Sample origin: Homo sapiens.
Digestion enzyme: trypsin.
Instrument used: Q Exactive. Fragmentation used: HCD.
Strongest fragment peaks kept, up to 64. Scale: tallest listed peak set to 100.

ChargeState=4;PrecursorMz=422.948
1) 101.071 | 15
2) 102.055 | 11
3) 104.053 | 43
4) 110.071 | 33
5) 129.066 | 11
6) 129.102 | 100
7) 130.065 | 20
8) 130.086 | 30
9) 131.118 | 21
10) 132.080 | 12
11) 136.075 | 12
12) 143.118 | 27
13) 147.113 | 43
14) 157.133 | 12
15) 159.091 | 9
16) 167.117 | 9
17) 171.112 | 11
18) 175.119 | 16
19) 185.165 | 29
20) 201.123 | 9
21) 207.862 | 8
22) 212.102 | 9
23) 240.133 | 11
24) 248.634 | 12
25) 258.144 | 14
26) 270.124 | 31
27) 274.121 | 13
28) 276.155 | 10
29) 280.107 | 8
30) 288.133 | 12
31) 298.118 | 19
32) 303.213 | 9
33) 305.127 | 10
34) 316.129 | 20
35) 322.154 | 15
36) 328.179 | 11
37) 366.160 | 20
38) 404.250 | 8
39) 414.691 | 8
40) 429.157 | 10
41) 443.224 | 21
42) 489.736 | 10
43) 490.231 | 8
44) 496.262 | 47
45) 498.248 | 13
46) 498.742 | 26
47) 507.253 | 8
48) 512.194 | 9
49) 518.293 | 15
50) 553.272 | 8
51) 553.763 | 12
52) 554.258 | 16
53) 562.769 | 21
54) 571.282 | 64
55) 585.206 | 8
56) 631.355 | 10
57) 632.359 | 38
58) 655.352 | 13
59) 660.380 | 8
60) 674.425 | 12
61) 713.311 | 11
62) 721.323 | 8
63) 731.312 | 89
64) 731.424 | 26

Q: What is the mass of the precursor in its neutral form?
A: It comes to 1687.763 Da, via (m/z − 1.00728) × 4.

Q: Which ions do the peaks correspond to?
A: y1 +K (147.113), y2 +E (276.155), y3 +K (404.250), y4 +N (518.293), y5 +H (655.352), y5^2 (328.179), y7^2 +TE (443.224), y8^2 +Q (507.253), y9^2 +Q (571.282), b2 +EW (316.129), y1-18 (129.102), y1-17 (130.086), y2-18 (258.144), y8-18^2 (498.248), y8-17^2 (498.742), y9-17^2 (562.769), b2-18 (298.118), b3-18 (429.157), a1 (102.055), a2 (288.133), imm Q (101.071), imm M (104.053), imm H (110.071), imm W (159.091)

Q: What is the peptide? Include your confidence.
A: EWMTQQTEHNKEK (99%)

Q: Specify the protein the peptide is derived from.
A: ATP-dependent RNA helicase SUPV3L1, mitochondrial (SUPV3L1, Q8IYB8), residues 754 to 766.

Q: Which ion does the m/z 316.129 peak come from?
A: m/z: 316.129 | Ion: b2 | Description: the first 2 residues (EW), charge 1+

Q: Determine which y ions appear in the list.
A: y1, y2, y3, y4, y5, y7, y8 and y9.

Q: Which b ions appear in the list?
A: b2.